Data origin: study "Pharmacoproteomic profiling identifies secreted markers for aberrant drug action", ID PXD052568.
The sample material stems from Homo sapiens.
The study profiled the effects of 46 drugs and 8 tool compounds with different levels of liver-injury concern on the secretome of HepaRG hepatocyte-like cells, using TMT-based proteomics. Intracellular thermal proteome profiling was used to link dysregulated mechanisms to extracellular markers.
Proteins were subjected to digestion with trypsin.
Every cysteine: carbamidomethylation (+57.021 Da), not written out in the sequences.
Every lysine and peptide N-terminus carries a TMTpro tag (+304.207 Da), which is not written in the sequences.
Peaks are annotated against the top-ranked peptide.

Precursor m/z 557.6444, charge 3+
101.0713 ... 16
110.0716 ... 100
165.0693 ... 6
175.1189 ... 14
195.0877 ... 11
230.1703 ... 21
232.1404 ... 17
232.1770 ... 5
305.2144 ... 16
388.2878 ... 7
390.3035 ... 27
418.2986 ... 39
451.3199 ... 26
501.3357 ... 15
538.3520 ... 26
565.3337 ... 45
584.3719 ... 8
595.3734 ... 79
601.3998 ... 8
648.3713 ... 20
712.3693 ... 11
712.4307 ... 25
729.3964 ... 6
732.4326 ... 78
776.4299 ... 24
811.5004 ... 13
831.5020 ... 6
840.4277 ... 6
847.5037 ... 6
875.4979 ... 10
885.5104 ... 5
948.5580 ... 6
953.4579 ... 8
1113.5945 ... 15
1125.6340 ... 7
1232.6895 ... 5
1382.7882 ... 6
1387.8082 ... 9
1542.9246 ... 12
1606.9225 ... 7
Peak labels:
101.0713  immonium Q
110.0716  immonium H
195.0877  internal-HG
305.2144  tag ion
390.3035  a1
418.2986  b1
451.3199  y1
501.3357  b2-CH4SO
538.3520  y2
565.3337  b2
595.3734  y3
648.3713  b3-CH4SO
712.3693  b3
732.4326  y4
776.4299  b4-CH4SO
831.5020  y5
840.4277  b4
875.4979  b5-CH4SO
Plausible peptides: {"IM(+15.99)M(+15.99)QVHGSK": "99%"}
Mods: oxidation on M2 and oxidation on M3
Calculated mass: 1669.9141 Da
Mass error: -1.6 ppm
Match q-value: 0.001
Protein: Mitochondrial adenyl nucleotide antiporter SLC25A24 (SLC25A24, Q6NUK1)
Protein positions: 220-228
Taxon: Homo sapiens
Residues the ladder does not order: none